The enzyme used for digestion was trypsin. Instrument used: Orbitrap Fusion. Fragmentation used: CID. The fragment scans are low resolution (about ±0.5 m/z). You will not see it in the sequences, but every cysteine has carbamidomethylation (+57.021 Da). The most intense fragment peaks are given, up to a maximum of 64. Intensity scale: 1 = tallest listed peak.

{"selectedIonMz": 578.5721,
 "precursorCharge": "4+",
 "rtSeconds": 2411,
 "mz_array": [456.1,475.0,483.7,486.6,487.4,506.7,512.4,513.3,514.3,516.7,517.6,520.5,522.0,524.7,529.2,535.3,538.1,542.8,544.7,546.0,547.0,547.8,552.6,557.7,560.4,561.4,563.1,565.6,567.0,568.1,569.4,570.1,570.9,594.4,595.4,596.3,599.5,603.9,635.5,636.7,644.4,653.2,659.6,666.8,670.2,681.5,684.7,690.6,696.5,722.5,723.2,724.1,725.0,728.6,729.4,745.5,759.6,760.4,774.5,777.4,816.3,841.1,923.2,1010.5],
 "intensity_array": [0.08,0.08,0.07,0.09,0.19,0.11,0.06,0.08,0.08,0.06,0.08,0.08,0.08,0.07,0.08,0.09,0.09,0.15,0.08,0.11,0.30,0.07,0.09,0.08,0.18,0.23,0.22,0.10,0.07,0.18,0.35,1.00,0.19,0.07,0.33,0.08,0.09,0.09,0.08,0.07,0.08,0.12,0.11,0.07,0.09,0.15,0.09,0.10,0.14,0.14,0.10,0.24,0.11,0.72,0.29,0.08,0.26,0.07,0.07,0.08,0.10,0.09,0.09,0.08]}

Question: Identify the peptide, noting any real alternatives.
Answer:
- KPELAAAIAEKTDLTRDQANR (99%)

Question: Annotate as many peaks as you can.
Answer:
728.6,y20 3+
595.4,y10 2+
759.6,y13 2+ or y6
724.1,y12 2+
681.5,b7
659.6,y11 2+
670.2,b13 2+

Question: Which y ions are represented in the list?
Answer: y10, y11, y12 and y20.